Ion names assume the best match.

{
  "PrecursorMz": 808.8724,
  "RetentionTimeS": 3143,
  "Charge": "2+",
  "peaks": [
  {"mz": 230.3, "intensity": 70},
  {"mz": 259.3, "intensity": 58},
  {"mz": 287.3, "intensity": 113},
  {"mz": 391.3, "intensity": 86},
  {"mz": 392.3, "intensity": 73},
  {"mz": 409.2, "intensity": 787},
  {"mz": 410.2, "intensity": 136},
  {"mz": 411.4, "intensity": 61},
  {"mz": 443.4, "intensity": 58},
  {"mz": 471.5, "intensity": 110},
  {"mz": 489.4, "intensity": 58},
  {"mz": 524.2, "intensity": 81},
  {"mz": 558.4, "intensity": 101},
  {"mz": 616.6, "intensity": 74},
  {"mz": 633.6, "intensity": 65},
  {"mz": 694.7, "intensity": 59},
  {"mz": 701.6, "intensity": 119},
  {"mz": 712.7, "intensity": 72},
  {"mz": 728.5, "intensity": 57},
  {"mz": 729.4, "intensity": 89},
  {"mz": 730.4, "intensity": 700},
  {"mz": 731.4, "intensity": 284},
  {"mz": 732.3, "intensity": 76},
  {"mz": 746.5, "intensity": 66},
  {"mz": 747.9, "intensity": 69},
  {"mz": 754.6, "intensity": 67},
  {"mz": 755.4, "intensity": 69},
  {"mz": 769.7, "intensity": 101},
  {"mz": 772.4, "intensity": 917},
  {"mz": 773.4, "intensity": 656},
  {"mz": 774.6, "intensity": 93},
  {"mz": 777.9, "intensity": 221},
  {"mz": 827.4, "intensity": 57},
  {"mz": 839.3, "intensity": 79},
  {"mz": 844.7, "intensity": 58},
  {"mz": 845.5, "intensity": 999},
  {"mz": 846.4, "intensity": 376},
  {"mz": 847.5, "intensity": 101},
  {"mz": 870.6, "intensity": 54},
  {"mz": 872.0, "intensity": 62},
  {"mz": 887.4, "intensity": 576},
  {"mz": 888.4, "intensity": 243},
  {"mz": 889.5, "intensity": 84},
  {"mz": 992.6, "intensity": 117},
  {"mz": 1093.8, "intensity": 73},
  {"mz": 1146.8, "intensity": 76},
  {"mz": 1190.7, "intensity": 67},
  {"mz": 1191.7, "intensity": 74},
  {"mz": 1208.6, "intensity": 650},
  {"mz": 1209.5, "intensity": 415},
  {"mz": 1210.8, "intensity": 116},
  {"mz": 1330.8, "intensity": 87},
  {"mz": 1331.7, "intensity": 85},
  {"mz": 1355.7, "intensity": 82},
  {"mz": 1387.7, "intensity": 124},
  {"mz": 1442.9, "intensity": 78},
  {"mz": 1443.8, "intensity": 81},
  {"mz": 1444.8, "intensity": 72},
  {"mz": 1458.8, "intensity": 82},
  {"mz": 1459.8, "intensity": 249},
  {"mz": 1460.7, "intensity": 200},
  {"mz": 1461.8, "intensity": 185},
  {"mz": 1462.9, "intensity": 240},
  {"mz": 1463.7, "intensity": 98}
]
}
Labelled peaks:
409.2,y3
524.2,y4
772.4,y6
887.4,y7
1330.8,y12
287.3,b1
471.5,b3
558.4,b4
730.4,b6
845.5,b7
992.6,b8
1208.6,b10
1355.7,b11
1442.9,b12
391.3,y3-H2O
755.4,y6-NH3
827.4,b7-H2O
1190.7,b10-H2O
259.3,a1
443.4,a3
410.2,y3+i
731.4,b6+i
846.4,b7+i
888.4,y7+i
1209.5,b10+i
1331.7,y12+i
1443.8,b12+i
Proposed peptides:
1. (tmt)-GPSSGDDFTDFSR, probability 99%
Modified residues: a TMT 6/10/11-plex tag on the N-terminus
Elemental formula: C66[13C]4H102N17[15N]O26
Mass error: -0.9 ppm
Bond coverage: 10 of 12
Order not fixed by the main ion series: P2-S3, G5-D6

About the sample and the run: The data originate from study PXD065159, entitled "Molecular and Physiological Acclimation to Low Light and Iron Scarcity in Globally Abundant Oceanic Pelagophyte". The sample is from Pelagomonas calceolata. Conditions of this sample: strain: CCMP1756; material: cells; medium: Aquil synthetic seawater; mixed conditions: iron replete, deplete and resupply at high and low light, day and night, plus pooled reference; fraction: 10. Proteins were cut into peptides with trypsin. Run on LTQ Orbitrap Velos, fragmented with CID. Fragments were measured at unit resolution, so match them within 0.5 m/z.